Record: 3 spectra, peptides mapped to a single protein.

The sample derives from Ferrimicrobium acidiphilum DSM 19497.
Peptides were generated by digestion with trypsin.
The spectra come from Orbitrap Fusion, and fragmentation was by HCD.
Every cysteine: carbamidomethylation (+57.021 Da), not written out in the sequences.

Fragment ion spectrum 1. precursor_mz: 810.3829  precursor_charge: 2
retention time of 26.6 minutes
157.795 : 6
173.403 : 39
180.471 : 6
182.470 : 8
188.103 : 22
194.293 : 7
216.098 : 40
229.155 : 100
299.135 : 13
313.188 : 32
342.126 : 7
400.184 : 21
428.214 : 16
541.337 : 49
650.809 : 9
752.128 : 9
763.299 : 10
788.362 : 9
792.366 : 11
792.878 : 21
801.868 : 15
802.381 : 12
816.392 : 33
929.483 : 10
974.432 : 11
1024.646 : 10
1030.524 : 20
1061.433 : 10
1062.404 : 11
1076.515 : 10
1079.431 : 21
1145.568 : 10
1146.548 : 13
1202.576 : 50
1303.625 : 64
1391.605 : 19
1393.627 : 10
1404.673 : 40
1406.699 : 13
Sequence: NTTTGDTLCDPSKPI
Reliability: 0.99
Fragment ions: y(2) = 229.16; y(5) = 541.34; y(7) = 816.39; y(8) = 929.48; y(9) = 1030.52; y(10) = 1145.57; y(11) = 1202.58; y(12) = 1303.63; y(13) = 1404.67; b(2) = 216.10; b(10) = 1079.43; b(13) = 1391.61; b(3)-H2O = 299.14; b(4)-H2O = 400.18; b(10)-H2O = 1061.43; b(10)-NH3 = 1062.40; a(2) = 188.10; p-NH3++ = 801.87; int(PSK) = 313.19; int(DPSK) = 428.21

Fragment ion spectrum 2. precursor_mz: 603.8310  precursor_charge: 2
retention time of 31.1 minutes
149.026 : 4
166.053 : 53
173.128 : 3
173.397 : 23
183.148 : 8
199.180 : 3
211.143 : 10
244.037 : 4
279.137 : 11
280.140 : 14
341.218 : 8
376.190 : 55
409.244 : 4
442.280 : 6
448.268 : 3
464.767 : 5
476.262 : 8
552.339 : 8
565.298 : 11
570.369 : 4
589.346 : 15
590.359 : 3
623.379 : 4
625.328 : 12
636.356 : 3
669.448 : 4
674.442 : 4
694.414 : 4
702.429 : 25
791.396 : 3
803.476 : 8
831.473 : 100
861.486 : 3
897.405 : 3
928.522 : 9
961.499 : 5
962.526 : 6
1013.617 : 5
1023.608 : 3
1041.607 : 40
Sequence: AAHPVLLEPIM[+15.9949]
Reliability: 0.99
Fragment ions: y(1) = 166.05; y(2) = 279.14; y(3) = 376.19; b(3) = 280.14; b(5) = 476.26; b(6) = 589.35; b(7) = 702.43; b(8) = 831.47; b(9) = 928.52; b(9)++ = 464.77; b(10) = 1041.61; b(10)-H2O = 1023.61; a(5) = 448.27; a(8) = 803.48; a(10) = 1013.62; int(PI-CO) = 183.15; int(PI) = 211.14; int(PVLLE) = 552.34

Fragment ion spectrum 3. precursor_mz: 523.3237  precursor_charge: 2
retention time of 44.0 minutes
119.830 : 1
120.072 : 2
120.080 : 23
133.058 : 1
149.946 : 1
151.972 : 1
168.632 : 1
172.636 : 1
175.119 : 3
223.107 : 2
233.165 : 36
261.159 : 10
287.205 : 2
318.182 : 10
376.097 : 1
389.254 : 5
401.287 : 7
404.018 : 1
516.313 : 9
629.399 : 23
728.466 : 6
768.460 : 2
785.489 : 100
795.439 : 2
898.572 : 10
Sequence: FLGVIDLLR
Reliability: 0.99
Fragment ions: y(1) = 175.12; y(3) = 401.29; y(4) = 516.31; y(5) = 629.40; y(6) = 728.47; y(7) = 785.49; y(8) = 898.57; b(2) = 261.16; b(3) = 318.18; y(7)-NH3 = 768.46; a(2) = 233.17; immonium F = 120.08

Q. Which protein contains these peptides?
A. Elongation factor G (fusA2, A0A0D8FXL9).

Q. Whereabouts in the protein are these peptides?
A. FLGVIDLLR (174-182), NTTTGDTLCDPSKPI (383-397), AAHPVLLEPIM (597-607).

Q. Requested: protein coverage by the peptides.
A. They account for 35 of the protein's 695 residues (5%).